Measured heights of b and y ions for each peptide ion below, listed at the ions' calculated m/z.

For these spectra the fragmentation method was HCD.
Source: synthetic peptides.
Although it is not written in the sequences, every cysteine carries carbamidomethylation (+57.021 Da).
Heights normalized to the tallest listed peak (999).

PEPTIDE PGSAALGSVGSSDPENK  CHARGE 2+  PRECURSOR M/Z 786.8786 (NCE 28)
<pre>
147.113;146 [y1]
242.114;112 [b3]
261.156;159 [y2]
313.151;251 [b4]
384.188;410 [b5]
487.251;999 [y4]
497.272;395 [b6]
595.288;109 [y12^2]
740.394;107 [b9]
833.364;333 [y8]
932.432;176 [y9]
1019.464;257 [y10]
1076.485;791 [y11]
1086.506;573 [b13]
1189.570;329 [y12]
</pre>

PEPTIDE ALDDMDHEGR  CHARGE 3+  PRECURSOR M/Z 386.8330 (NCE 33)
<pre>
175.119;169 [y1]
185.128;160 [b2]
232.140;561 [y2]
249.625;533 [y4^2]
300.155;6 [b3]
307.138;264 [y5^2]
361.183;555 [y3]
372.658;363 [y6^2]
430.172;310 [y7^2]
487.685;476 [y8^2]
498.242;999 [y4]
544.227;32 [y9^2]
613.269;684 [y5]
744.309;220 [y6]
859.336;95 [y7]
974.363;77 [y8]
</pre>

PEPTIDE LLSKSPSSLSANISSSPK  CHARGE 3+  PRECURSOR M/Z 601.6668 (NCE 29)
<pre>
147.113;63 [y1]
227.175;461 [b2]
244.166;304 [y2]
309.676;21 [y6^2]
314.207;32 [b3]
331.198;136 [y3]
357.213;19 [b7^2]
366.698;19 [y7^2]
400.729;44 [b8^2]
402.217;37 [y8^2]
418.230;154 [y4]
442.302;41 [b4]
445.733;40 [y9^2]
457.271;43 [b9^2]
500.787;114 [b10^2]
505.262;914 [y5]
529.334;75 [b5]
536.306;24 [b11^2]
593.327;78 [b12^2]
618.346;361 [y6]
637.833;50 [y13^2]
649.869;64 [b13^2]
681.349;70 [y14^2]
713.419;77 [b7]
732.389;740 [y7]
745.396;36 [y15^2]
788.912;530 [y16^2]
800.451;485 [b8]
803.426;517 [y8]
845.455;132 [y17^2]
890.458;999 [y9]
913.535;200 [b9]
1000.567;60 [b10]
1003.542;66 [y10]
1071.604;38 [b11]
1090.574;43 [y11]
1185.647;87 [b12]
</pre>

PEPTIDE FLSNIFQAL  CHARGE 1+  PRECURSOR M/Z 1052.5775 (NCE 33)
<pre>
132.102;151 [y1]
261.160;999 [b2]
331.198;61 [y3]
348.192;230 [b3]
462.235;645 [b4]
575.319;471 [b5]
722.387;76 [b6]
</pre>

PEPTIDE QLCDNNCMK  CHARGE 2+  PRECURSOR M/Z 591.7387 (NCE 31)
<pre>
147.113;410 [y1]
242.150;129 [b2]
278.153;118 [y2]
438.184;133 [y3]
471.167;323 [y7^2]
552.227;128 [y4]
666.270;422 [y5]
781.297;855 [y6]
941.327;999 [y7]
1054.411;104 [y8]
</pre>

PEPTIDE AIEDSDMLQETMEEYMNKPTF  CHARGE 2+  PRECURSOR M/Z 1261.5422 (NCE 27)
<pre>
185.128;148 [b2]
314.171;42 [b3]
364.187;999 [y3]
429.198;97 [b4]
492.282;367 [y4]
516.230;61 [b5]
606.325;414 [y5]
631.257;313 [b6]
737.365;508 [y6]
762.297;513 [b7]
875.382;382 [b8]
900.428;691 [y7]
1003.440;217 [b9]
1029.471;572 [y8]
1132.483;255 [b10]
1158.514;460 [y9]
1233.530;157 [b11]
1289.554;290 [y10]
1390.602;409 [y11]
1493.613;53 [b13]
1519.644;447 [y12]
1622.656;36 [b14]
1647.703;320 [y13]
1760.787;127 [y14]
</pre>

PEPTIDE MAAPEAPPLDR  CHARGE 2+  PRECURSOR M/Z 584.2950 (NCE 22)
<pre>
175.119;10 [y1]
203.085;82 [b2]
274.122;144 [b3]
290.146;4 [y2]
299.171;4 [y5^2]
371.175;5 [b4]
447.738;999 [y8^2]
483.256;300 [y9^2]
500.217;15 [b5]
500.283;8 [y4]
518.775;7 [y10^2]
571.254;88 [b6]
597.336;192 [y5]
668.373;47 [y6]
797.415;29 [y7]
878.444;3 [b9]
894.468;255 [y8]
965.505;33 [y9]
1036.542;13 [y10]
</pre>

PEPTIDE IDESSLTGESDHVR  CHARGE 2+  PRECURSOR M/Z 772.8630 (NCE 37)
<pre>
175.119;245 [y1]
229.118;511 [b2]
274.187;99 [y2]
358.161;158 [b3]
411.246;821 [y3]
445.193;33 [b4]
450.712;35 [y8^2]
507.254;13 [y9^2]
526.273;60 [y4]
532.225;34 [b5]
550.770;7 [y10^2]
594.286;13 [y11^2]
613.305;303 [y5]
716.321;8 [y13^2]
742.348;113 [y6]
746.357;7 [b7]
799.369;743 [y7]
900.417;999 [y8]
1013.501;313 [y9]
1100.533;289 [y10]
1187.565;238 [y11]
1316.608;94 [y12]
1431.635;83 [y13]
</pre>

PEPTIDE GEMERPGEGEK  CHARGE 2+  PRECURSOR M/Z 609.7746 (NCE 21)
<pre>
147.113;291 [y1]
187.071;167 [b2]
333.177;476 [y3]
516.743;999 [y9^2]
603.255;247 [b5]
616.294;548 [y6]
886.372;454 [b8]
901.437;173 [y8]
1072.436;468 [b10]
</pre>

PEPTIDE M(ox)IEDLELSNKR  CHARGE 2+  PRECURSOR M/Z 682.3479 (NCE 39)
<pre>
175.119;813 [y1]
261.127;443 [b2]
303.214;178 [y2]
309.190;8 [y5^2]
373.711;19 [y6^2]
390.169;255 [b3]
417.257;149 [y3]
430.253;43 [y7^2]
487.767;30 [y8^2]
504.289;560 [y4]
505.196;209 [b4]
552.288;20 [y9^2]
608.830;8 [y10^2]
617.373;905 [y5]
618.280;13 [b5]
746.416;776 [y6]
859.500;898 [y7]
974.527;763 [y8]
1103.569;999 [y9]
1216.653;117 [y10]
</pre>

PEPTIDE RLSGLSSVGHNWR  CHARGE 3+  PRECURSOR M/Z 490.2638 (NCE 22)
<pre>
175.119;105 [y1]
264.169;37 [b5^2]
306.654;350 [y4^2]
307.685;37 [b6^2]
335.164;522 [y5^2]
351.201;37 [b7^2]
361.198;95 [y2]
384.699;162 [y6^2]
414.246;89 [b4]
428.215;171 [y7^2]
429.246;72 [b9^2]
471.731;174 [y8^2]
475.241;359 [y3]
497.775;244 [b10^2]
527.330;205 [b5]
554.797;125 [b11^2]
612.300;330 [y4]
614.362;170 [b6]
647.836;37 [b12^2]
656.841;95 [y12^2]
669.322;999 [y5]
701.394;548 [b7]
768.390;99 [y6]
800.462;184 [b8]
855.422;56 [y7]
857.484;168 [b9]
942.454;30 [y8]
</pre>

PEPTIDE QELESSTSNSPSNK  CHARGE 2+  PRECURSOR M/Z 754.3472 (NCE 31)
<pre>
147.113;69 [y1]
258.108;518 [b2]
261.156;62 [y2]
348.188;66 [y3]
371.193;192 [b3]
445.241;634 [y4]
500.235;153 [b4]
532.273;201 [y5]
569.255;95 [y11^2]
646.315;175 [y6]
733.348;346 [y7]
834.395;337 [y8]
921.427;514 [y9]
1008.459;999 [y10]
1137.502;540 [y11]
1250.586;451 [y12]
</pre>